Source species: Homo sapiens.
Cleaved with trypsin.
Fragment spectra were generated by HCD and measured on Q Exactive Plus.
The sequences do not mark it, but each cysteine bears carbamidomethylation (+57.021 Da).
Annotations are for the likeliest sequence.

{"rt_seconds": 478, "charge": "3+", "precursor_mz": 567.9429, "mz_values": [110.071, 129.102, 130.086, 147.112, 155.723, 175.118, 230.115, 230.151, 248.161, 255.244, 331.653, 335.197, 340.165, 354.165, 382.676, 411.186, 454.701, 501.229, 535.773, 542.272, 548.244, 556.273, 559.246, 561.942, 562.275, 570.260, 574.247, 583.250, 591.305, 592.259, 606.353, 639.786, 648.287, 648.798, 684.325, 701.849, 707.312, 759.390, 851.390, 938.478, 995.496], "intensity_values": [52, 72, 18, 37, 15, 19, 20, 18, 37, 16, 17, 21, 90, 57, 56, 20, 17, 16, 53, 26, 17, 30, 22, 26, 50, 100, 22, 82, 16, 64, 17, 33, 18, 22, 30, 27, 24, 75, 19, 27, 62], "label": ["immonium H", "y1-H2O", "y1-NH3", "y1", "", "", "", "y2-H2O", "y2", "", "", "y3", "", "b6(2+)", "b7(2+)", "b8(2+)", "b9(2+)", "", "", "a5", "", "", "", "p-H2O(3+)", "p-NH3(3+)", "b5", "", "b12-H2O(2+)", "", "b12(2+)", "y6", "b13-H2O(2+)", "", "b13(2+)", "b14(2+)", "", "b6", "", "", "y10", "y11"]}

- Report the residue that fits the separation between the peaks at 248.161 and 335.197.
  With a residue mass of 87.032, serine (S) matches the gap of 87.036.

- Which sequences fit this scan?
  [-17.0265]-QRSSQHGGSSTSLASTK 99%

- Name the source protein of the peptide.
  Serine/threonine-protein kinase DCLK1 (DCLK1, O15075), residues 344 to 360.

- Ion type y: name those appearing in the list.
  y1, y2, y3, y6, y10 and y11.

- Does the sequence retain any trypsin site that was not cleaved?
  missed=1; after R2.

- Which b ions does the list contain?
  b5, b6, b7, b8, b9, b12, b13 and b14.